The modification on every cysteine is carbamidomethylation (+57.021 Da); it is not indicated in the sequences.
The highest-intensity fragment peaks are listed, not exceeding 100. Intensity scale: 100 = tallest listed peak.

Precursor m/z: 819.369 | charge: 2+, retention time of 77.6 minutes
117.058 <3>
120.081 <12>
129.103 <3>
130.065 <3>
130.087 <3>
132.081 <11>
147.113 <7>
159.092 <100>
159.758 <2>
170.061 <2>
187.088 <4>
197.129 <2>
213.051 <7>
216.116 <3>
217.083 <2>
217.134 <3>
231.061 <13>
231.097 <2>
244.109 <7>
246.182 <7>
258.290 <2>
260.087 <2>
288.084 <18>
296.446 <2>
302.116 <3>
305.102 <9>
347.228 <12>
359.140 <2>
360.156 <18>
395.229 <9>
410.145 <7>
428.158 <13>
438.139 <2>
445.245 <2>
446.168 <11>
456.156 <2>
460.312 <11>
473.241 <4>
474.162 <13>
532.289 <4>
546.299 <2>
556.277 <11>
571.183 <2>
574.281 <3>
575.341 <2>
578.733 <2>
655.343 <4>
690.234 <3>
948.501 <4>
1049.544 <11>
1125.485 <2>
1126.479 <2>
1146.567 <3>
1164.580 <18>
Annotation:
- y1, 147.113
- y2, 246.182
- y3, 347.228
- y4, 460.312
- y5, 575.341
- y8, 948.501
- y9, 1049.544
- y10, 1164.580
- b2, 231.061
- b3, 288.084
- b4, 474.162
- b6, 690.234
- y1-H2O, 129.103
- y1-NH3, 130.087
- y10-H2O, 1146.567
- y10-NH3++, 574.281
- b2-H2O, 213.051
- b4-H2O, 456.156
- b5-H2O, 571.183
- a3, 260.087
- a4, 446.168
- int(DT), 217.083
- int(TE), 231.097
- int(GW), 244.109
- int(WD), 302.116
- int(PFD), 360.156
- int(PFDL), 473.241
- imm(F), 120.081
- imm(W), 159.092
Best match: (fo)-SDGWDTEPFDLTVK (0.80); S(fo)DGWDTEPFDLTVK (0.05)
The doubt is over which residue is modified.
Protein match: Peptidase M20 dimerisation domain-containing protein (SMACR_06937, A0A8S8ZS56) | Location: 163-176 | Precursor neutral mass: 1636.723 Da

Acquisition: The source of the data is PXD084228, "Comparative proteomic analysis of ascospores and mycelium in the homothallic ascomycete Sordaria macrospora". The origin of the sample is Sordaria macrospora. Recorded for this sample: genotype: wild type; medium: SWG medium. Enzyme used for proteolysis: trypsin. Instrument: Q Exactive HF; fragmentation: HCD.